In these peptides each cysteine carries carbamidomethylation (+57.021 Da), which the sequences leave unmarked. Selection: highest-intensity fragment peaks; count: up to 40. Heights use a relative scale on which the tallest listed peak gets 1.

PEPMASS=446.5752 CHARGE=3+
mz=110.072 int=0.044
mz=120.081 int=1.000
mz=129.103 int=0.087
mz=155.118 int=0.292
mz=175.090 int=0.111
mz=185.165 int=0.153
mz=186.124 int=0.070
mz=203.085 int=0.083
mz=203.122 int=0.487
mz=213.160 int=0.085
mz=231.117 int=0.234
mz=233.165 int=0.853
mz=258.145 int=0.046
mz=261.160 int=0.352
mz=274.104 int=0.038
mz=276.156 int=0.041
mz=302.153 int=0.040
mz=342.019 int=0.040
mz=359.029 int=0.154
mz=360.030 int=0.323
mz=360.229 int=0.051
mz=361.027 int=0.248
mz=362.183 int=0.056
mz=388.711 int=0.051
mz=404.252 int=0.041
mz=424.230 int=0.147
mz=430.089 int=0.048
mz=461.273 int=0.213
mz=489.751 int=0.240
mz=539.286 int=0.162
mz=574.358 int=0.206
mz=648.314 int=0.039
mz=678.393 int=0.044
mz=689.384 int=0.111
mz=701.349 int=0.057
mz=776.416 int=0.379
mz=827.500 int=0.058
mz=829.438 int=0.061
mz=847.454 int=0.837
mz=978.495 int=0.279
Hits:
- FLVMASDLGKEK, high, 99%
Modified residues: none
Elemental formula: C60H100N14O18S
Theoretical neutral mass: 1336.7061 Da
Backbone bonds with an ion: 9 of 11
Organism: Homo sapiens
Order taken from the database: F1-L2, E11-K12
Explained peaks: [(120.081, "imm(F)"), (233.165, "a2"), (847.454, "y8"), (203.122, "internal-VM-CO"), (776.416, "y7"), (261.160, "b2"), (978.495, "y9"), (489.751, "y9 2+"), (231.117, "internal-VM"), (461.273, "y4"), (574.358, "y5"), (539.286, "y10 2+"), (185.165, "internal-LV-CO"), (424.230, "y8 2+"), (689.384, "y6"), (175.090, "internal-MA-CO"), (129.103, "y1-H2O"), (213.160, "internal-LV"), (203.085, "internal-MA"), (186.124, "internal-GK"), (829.438, "y8-H2O"), (388.711, "y7 2+"), (360.229, "b3"), (258.145, "y2-H2O"), (404.252, "y3"), (276.156, "y2"), (302.153, "internal-VMA"), (274.104, "internal-ASD")]

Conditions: The sample originates from Homo sapiens. Digestion protease: trypsin. Precursors were fragmented using HCD.